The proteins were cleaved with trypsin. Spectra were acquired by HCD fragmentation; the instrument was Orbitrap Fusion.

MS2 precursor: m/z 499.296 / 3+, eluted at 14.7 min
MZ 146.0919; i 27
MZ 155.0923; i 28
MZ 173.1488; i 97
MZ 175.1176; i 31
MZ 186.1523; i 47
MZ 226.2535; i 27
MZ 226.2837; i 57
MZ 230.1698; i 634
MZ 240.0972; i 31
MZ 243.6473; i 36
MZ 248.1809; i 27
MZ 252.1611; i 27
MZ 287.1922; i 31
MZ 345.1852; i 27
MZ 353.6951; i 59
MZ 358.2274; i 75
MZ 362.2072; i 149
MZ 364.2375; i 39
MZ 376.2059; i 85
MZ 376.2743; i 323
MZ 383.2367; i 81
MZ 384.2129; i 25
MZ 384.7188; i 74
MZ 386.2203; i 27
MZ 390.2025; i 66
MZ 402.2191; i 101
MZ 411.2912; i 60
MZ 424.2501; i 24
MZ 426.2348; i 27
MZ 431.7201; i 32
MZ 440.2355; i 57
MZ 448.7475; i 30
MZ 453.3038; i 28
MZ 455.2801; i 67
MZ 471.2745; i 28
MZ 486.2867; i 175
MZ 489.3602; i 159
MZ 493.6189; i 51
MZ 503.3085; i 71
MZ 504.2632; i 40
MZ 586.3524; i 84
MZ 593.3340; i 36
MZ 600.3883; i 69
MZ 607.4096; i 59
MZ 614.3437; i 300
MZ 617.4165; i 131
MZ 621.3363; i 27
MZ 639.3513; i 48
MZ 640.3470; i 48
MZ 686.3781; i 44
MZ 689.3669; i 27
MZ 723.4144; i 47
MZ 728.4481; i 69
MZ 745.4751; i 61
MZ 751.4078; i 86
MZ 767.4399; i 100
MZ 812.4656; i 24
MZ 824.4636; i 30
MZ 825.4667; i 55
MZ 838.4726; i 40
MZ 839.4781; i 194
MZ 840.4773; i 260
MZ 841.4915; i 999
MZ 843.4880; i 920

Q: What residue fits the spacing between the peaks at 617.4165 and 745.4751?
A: Difference 128.0586, in line with glutamine (Q) (residue mass 128.0586).

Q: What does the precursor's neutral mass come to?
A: Evaluating 3 × (m/z − 1.00728) gives 1494.866 Da.

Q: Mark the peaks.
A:
cleaved tag 230.1698
b1 358.2274
b4++ 376.2059
y1 376.2743
b5-NH3++ 431.7201
b5++ 440.2355
b2 486.2867
y2 489.3602
parent-NH3+++ 493.6189
b6++ 504.2632
a3 586.3524
y3-NH3 600.3883
b3 614.3437
y3 617.4165
y4-NH3 728.4481
y4 745.4751
b4 751.4078

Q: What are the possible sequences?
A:
#1 [+229.1629]-QQQHQQIK[+229.1629]	secure

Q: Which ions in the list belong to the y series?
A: y1, y2, y3 and y4.

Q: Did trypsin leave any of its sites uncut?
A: Missed cleavages: none.

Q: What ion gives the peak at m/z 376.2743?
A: The peak at m/z 376.2743 is y1: the last residue (K), charge 1+.